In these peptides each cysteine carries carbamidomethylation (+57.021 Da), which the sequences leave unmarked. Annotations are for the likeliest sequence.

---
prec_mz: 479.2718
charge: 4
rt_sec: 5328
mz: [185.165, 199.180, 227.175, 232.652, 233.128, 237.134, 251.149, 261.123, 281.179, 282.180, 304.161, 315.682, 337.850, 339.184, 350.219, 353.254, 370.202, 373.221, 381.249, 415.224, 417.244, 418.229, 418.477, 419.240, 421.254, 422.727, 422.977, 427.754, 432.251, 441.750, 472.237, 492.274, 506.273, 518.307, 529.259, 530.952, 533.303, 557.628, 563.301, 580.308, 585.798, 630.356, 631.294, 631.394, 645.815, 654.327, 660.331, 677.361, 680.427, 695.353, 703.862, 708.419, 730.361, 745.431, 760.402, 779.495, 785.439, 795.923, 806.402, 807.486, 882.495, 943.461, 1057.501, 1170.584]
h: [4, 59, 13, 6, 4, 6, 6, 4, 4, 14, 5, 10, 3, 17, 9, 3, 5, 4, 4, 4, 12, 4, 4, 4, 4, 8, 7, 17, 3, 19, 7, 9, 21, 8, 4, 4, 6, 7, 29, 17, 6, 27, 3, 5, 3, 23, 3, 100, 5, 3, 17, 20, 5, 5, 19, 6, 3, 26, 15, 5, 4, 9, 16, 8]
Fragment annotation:
  304.16 y2
  417.24 y3
  580.31 y4
  677.36 y5
  339.18 y5++
  806.40 y6
  943.46 y7
  472.24 y7++
  1057.50 y8
  529.26 y8++
  1170.58 y9
  585.80 y9++
  654.33 y10++
  703.86 y11++
  760.40 y12++
  795.92 y13++
  530.95 y13+++
  563.30 y14+++
  422.73 y14++++
  227.18 b2
  660.33 y5-NH3
  645.82 y10-NH3++
  695.35 y11-NH3++
  199.18 a2
  233.13 internal PY-CO
  237.13 internal VH
  251.15 internal HI
  261.12 internal PY
  282.18 internal LPA
  350.22 internal IVH
  381.25 internal PAIV
  421.25 internal AIVH
  518.31 internal PAIVH
  631.39 internal PAIVHI
  422.98 y14++++ iso1
Matches:
* LLPAIVHINHQ[Deamidated]PYLER - 99%
Theoretical neutral mass: 1913.0523 Da | Precursor mass error: +3.0 ppm | Share of listed intensity explained: 69% | Backbone bonds with an ion: 13 of 15 | From protein: Probable ATP-dependent RNA helicase DDX17 (DDX17, Q92841) | Location: 226-241 | Measured neutral mass: 1913.058 Da

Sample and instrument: The sample is from Homo sapiens. Sample details: run type: fraction series; material: cell lysate tryptic digest; method: 2D SCX-RP UHPLC-MS/MS, long gradients; fraction: SCX 500 mM salt step. Spectra were acquired by HCD fragmentation.